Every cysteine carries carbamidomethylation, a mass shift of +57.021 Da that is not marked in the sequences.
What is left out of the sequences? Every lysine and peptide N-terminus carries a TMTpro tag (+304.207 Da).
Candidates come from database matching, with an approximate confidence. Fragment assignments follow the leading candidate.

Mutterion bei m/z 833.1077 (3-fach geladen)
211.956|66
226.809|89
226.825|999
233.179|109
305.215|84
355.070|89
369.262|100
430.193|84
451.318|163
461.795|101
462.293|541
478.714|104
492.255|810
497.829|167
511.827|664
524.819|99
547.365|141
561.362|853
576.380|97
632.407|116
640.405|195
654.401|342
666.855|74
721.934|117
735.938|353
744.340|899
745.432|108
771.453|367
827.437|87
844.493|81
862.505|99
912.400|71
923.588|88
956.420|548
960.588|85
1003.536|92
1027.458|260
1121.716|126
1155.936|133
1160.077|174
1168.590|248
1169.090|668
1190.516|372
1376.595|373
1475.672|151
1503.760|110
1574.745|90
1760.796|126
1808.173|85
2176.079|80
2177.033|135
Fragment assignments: 492.255 is y4; 744.340 is y6; 956.420 is y8; 478.714 is y8^2+; 1027.458 is y9; 1190.516 is y10; 1376.595 is y11; 1475.672 is y12; 1574.745 is y13; 1760.796 is y15; 369.262 is b1^2+; 923.588 is b3; 462.293 is b3^2+; 511.827 is b4^2+; 1121.716 is b5; 561.362 is b5^2+; 654.401 is b6^2+; 735.938 is b7^2+; 771.453 is b8^2+; 1003.536 is b12^2+; 827.437 is precursor-NH3^3+; 305.215 is cleaved tag
Candidate: KGEVVWYAPDHDYGPR (near certain, 99%)
Molecular formula: C103[13C]14H171N25[15N]4O31
Calculated monoisotopic mass: 2496.3047 Da
Precursor mass error: -1.4 ppm
Bonds covered: 9 of 15
Neutral mass: 2496.301 Da
Residues the ladder does not order: G2-E3, P9-D10, H11-D12, Y13-R16

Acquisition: Proteolytic enzyme: trypsin. Measured on Orbitrap Fusion Lumos.